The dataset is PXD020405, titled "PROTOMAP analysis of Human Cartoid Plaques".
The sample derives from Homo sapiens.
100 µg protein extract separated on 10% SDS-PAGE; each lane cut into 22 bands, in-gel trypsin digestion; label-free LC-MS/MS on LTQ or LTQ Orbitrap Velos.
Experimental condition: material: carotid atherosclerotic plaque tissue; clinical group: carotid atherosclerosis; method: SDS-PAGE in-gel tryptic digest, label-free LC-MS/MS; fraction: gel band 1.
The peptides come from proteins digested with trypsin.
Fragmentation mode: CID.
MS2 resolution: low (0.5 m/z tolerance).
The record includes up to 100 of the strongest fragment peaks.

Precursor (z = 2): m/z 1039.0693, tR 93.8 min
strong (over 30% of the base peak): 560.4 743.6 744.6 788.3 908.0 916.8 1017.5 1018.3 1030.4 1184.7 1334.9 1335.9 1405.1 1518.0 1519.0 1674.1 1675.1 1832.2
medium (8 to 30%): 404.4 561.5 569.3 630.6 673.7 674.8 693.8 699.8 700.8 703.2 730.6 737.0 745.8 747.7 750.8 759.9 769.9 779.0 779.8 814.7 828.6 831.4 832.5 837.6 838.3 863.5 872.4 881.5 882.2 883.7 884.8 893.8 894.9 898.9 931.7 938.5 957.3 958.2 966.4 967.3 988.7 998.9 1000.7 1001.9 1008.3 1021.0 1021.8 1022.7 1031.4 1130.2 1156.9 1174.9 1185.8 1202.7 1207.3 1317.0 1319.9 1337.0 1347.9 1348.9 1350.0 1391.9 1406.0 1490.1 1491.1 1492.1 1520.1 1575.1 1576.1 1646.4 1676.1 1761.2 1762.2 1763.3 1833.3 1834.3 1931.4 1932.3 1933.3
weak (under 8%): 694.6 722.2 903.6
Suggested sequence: TTLTGLRPGTE[+57.0215]YGIGVSAVK
ID confidence: 65%
Runners-up: another sequence or form 35%
Observed mass: 2076.124 Da
Annotation:
| m/z | ion |
|---|---|
| 404.4 | y4 |
| 560.4 | y6 |
| 561.5 | y6 iso1 |
| 673.7 | y7 |
| 730.6 | y8 |
| 743.6 | b7 |
| 744.6 | b7 iso1 |
| 788.3 | b15²⁺ |
| 831.4 | y16²⁺ |
| 893.8 | y9 |
| 894.9 | y9 iso1 |
| 916.8 | b18²⁺ |
| 938.5 | y18²⁺ |
| 988.7 | y19²⁺ |
| 998.9 | b10 |
| 1030.4 | precursor-H2O²⁺ |
| 1184.7 | b11 |
| 1185.8 | b11 iso1 |
| 1334.9 | y13 |
| 1335.9 | y13 iso1 |
| 1347.9 | b12 |
| 1348.9 | b12 iso1 |
| 1405.1 | b13 |
| 1406.0 | b13 iso1 |
| 1491.1 | y14 |
| 1492.1 | y14 iso1 |
| 1518.0 | b14 |
| 1519.0 | b14 iso1 |
| 1575.1 | b15 |
| 1576.1 | b15 iso1 |
| 1674.1 | b16 |
| 1675.1 | b16 iso1 |
| 1761.2 | b17 |
| 1832.2 | b18 |
| 1833.3 | b18 iso1 |
| 1931.4 | b19 |
| 1932.3 | b19 iso1 |